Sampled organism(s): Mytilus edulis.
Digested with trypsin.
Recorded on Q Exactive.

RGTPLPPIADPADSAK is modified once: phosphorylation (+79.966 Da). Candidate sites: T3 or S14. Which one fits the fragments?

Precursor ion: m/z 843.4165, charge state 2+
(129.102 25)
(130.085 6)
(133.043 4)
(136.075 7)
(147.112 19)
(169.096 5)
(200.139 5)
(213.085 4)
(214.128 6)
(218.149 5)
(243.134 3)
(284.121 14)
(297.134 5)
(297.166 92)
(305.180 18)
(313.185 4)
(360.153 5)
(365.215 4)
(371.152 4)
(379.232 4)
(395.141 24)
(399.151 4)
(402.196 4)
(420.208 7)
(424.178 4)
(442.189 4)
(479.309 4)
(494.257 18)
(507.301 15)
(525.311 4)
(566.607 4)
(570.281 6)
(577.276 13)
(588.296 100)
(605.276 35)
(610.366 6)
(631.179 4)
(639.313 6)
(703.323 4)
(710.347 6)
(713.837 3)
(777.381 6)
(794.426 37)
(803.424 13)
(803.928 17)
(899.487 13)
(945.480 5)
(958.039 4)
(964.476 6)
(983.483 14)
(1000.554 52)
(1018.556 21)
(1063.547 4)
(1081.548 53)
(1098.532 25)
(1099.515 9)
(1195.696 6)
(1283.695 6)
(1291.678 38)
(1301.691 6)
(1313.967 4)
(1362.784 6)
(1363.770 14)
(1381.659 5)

The fragment evidence, y6 at 588.296, y11 at 1081.548 and y13 at 1291.678, agrees with T3 but not with S14. The site is T3: RGT[Phospho]PLPPIADPADSAK.

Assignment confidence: 99%
Peak labels:
129.102  y1-H2O
130.085  y1-NH3
147.112  y1
169.096  int PA
200.139  y2-H2O
213.085  int DP
214.128  b2
218.149  y2
284.121  int ADP
297.166  b3-H3PO4
305.180  y3
371.152  int PADS
379.232  int PPIA
395.141  b3
399.151  int DPAD
402.196  y4-H2O
420.208  y4
442.189  int PADSA
494.257  int PPIAD
507.301  b5-H3PO4
570.281  y6-H2O
588.296  y6
605.276  b5
703.323  y7
794.426  precursor-H3PO4 2+
1000.554  b10-H3PO4
1063.547  y11-H2O
1081.548  y11
1098.532  b10
1291.678  y13
1381.659  b13